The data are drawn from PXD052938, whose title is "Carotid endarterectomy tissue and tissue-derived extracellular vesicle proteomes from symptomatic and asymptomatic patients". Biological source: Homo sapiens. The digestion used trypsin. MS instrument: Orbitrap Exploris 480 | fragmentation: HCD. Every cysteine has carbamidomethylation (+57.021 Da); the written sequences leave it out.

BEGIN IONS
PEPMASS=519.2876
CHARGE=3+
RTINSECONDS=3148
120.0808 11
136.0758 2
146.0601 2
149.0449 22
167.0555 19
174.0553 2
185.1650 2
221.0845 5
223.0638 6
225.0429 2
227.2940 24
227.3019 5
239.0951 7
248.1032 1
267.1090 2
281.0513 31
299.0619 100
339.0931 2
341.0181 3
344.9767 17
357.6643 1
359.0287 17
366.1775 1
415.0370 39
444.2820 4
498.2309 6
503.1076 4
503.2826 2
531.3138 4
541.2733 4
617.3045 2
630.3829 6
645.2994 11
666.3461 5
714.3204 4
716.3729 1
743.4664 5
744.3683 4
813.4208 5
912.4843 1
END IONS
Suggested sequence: HEVTGW(kyn)VLVSPLSK
Reliability: 40%
Could also be: none in contention
Observed mass: 1554.841 Da
Fragment matches: 444.2820: y4 | 531.3138: y5 | 630.3829: y6 | 743.4664: y7 | 267.1090: b2 | 366.1775: b3 | 714.3204: b6 | 357.6643: b6²⁺